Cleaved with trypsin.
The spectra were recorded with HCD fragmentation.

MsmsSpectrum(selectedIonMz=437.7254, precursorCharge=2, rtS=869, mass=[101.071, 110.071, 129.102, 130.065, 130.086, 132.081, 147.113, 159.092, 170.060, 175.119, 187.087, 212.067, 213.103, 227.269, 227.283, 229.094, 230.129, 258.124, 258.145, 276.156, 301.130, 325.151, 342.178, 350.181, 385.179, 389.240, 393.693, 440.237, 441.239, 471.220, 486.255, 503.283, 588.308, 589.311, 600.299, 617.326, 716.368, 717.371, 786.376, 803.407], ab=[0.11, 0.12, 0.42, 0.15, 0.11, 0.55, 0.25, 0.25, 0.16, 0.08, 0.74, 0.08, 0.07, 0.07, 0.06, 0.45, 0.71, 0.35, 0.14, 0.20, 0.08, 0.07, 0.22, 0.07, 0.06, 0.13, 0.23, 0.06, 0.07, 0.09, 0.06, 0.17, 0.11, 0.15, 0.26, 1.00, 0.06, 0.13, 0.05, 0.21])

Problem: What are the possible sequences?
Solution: AWNNLEK, 99%

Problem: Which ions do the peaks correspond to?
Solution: 129.102 -> y1-H2O, 130.086 -> y1-NH3, 147.113 -> y1, 159.092 -> immonium W, 229.094 -> NN internal, 230.129 -> a2, 258.124 -> b2, 258.145 -> y2-H2O, 276.156 -> y2, 301.130 -> WN internal, 342.178 -> NNL internal, 389.240 -> y3, 393.693 -> y6-NH3++, 471.220 -> NNLE internal, 486.255 -> y4-NH3, 503.283 -> y4, 600.299 -> y5-NH3, 617.326 -> y5, 786.376 -> y6-NH3, 803.407 -> y6

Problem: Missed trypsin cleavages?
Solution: No missed sites.

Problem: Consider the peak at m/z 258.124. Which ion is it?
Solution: For m/z 258.124, the assignment is b2: the first 2 residues (AW), charge 1+.